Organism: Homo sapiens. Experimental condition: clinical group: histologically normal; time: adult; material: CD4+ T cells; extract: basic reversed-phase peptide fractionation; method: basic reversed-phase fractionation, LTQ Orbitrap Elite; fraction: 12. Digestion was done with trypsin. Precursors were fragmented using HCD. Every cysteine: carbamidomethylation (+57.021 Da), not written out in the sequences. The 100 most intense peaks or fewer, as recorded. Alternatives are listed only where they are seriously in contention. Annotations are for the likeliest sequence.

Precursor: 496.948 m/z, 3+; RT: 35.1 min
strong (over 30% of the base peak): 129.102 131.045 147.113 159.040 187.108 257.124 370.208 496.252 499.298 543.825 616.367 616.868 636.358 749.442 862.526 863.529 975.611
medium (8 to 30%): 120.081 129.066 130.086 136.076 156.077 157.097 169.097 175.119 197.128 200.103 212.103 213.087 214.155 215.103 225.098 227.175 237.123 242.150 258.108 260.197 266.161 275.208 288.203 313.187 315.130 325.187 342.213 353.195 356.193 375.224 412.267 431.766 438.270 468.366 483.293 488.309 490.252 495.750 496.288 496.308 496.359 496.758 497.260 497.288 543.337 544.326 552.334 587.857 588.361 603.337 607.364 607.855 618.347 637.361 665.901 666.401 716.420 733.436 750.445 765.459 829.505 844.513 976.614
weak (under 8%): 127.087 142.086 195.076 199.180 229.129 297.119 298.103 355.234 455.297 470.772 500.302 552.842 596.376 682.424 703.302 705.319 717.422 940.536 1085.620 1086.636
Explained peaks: 862.526 -> y(7) | 257.124 -> internal GAQ | 616.367 -> y(11)²⁺ | 749.442 -> y(6) | 636.358 -> y(5) | 616.868 -> y(11)²⁺ M+1 | 129.102 -> y(1)-H2O | 499.298 -> y(4) | 131.045 -> a(1) | 975.611 -> y(8) | 370.208 -> internal GAQI | 863.529 -> y(7) M+1 | 159.040 -> b(1) | 147.113 -> y(1) | 543.825 -> y(9)-NH3²⁺ | 200.103 -> internal AQ | 412.267 -> y(3) | 275.208 -> y(2) | 266.161 -> internal HK | 258.108 -> b(2) | 129.066 -> internal GA | 976.614 -> y(8) M+1 | 587.857 -> y(10)²⁺ | 750.445 -> y(6) M+1 | 488.309 -> y(8)²⁺ | 130.086 -> y(1)-NH3 | 315.130 -> b(3) | 225.098 -> internal HS | 543.337 -> y(9)-H2O²⁺ | 637.361 -> y(5) M+1 | 665.901 -> y(12)²⁺ | 214.155 -> internal QI-CO | 490.252 -> internal HSHK | 544.326 -> y(9)-NH3²⁺ M+1 | 353.195 -> internal SHK | 431.766 -> y(7)²⁺ | 607.855 -> y(11)-NH3²⁺ | 157.097 -> internal VG | 844.513 -> y(7)-H2O | 242.150 -> internal QI | 607.364 -> y(11)-H2O²⁺ | 618.347 -> y(5)-H2O | 356.193 -> internal VGAQ | 588.361 -> y(10)²⁺ M+1 | 375.224 -> y(6)²⁺ | 552.334 -> y(9)²⁺ | 227.175 -> internal IL | 313.187 -> internal AQI | 666.401 -> y(12)²⁺ M+1 | 199.180 -> internal IL-CO | 1086.636 -> y(9)-NH3 | 355.234 -> internal QIL | 500.302 -> y(4) M+1 | 297.119 -> b(3)-H2O
Leading candidate: [Carbamyl]-DVGAQILLHSHKK
Estimated probability: 0.99
Modifications: carbamylation on the N-terminus | Molecular formula: C65H109N21O19 | Calculated monoisotopic mass: 1487.8209 Da | Observed mass: 1487.822 Da | Residues whose order the peaks leave open: none